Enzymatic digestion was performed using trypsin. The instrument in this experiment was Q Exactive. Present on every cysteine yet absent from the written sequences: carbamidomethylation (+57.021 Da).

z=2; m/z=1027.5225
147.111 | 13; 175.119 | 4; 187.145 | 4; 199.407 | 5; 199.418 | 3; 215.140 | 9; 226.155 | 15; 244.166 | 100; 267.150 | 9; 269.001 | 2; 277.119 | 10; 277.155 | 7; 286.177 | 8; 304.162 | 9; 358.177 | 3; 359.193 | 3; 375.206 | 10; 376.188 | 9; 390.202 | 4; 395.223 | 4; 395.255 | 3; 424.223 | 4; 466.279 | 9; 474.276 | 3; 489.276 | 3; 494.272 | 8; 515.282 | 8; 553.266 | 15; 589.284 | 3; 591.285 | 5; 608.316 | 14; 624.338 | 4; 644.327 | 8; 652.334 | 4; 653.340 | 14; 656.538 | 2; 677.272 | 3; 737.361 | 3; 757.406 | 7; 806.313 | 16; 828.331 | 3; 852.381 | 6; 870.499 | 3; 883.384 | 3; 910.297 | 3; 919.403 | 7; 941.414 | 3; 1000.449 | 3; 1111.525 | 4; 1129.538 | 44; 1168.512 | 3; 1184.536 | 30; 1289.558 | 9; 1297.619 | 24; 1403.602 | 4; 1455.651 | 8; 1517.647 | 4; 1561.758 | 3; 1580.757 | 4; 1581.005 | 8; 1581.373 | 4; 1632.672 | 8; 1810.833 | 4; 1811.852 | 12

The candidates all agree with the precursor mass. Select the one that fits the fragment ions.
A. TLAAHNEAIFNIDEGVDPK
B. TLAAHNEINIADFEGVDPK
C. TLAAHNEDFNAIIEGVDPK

It is C, TLAAHNEDFNAIIEGVDPK. In terms of matched b and y ions, the counts are 11 for A, 11 for B and 15 for C.

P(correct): 90%
Ion assignments:
147.11	y1
187.15	a2
215.14	b2
226.16	y2-H2O
244.17	y2
286.18	b3
359.19	y3
466.28	a5
494.27	b5
515.28	y5
591.29	b6-NH3
608.32	b6
644.33	y6
737.36	b7
757.41	y7
852.38	b8
870.50	y8
1184.54	b11
1297.62	b12
Another precursor seems to contribute: FFEDNNCPLIEEEDER, charge 2, m/z 1028.44; its peaks: y1 175.12, y2 304.16, y5 677.27, y6 806.31, y7 919.40, y9 1129.54, y12 1517.65, y13 1632.67